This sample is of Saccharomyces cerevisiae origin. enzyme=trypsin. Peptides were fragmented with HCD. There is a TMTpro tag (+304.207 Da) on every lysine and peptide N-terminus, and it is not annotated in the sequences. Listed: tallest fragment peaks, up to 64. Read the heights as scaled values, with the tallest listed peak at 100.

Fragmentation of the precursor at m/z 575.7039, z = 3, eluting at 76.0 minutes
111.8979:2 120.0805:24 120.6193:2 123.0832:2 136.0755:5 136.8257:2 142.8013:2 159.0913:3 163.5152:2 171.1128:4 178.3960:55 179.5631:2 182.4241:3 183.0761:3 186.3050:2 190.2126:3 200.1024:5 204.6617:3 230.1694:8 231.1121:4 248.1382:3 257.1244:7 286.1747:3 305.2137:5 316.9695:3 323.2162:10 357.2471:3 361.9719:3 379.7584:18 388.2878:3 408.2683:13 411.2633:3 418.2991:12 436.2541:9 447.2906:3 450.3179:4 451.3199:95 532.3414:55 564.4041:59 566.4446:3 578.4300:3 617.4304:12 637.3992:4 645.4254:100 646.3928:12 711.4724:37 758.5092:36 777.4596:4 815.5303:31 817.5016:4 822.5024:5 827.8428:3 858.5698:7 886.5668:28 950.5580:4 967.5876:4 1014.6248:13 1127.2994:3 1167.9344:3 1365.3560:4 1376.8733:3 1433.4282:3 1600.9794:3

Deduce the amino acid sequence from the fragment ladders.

Converting the precursor at m/z 575.7039 (3+) to neutral mass gives 1724.090 Da.

Start at 19.018 (water plus a proton) and follow the y series from the C-terminus:
y1 451.3199: +432.3021 = K(+304.21)
y2 564.4041: +113.0842 = L/I
y3 711.4724: +147.0683 = F
y ion 967.5876: +256.1152 = a gap consistent with Q + Q
From the final y ion to the whole peptide (MH+): 757.51 = a gap of unknown composition

Reading the b ions from the N-terminus, with a proton (1.007) as the start:
b1 418.2991: +417.2918 = L/I with the terminal +304.21
b2 532.3414: +114.0423 = N
b3 645.4254: +113.0840 = L/I
b4 758.5092: +113.0838 = L/I
b5 815.5303: +57.0211 = G
b6 886.5668: +71.0365 = A
b7 1014.6248: +128.0580 = Q
From the last b ion to the whole peptide (MH+, less water): 692.46 = a gap of unknown composition

The match is the peptide LNLLGAQFLK. Its calculated mass is 1724.085 Da. Caveat: nothing in these steps tells L from I.

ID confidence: almost certain
Identified fragments:
- F immonium, 120.0805
- internal LG, 171.1128
- internal AQ, 200.1024
- internal GAQ, 257.1244
- tag ion, 305.2137
- b1, 418.2991
- y1, 451.3199
- b2, 532.3414
- y2, 564.4041
- a3, 617.4304
- b3, 645.4254
- y3, 711.4724
- b4, 758.5092
- b5, 815.5303
- y4-NH3, 822.5024
- a6, 858.5698
- b6, 886.5668
- y6-NH3, 950.5580
- y6, 967.5876
- b7, 1014.6248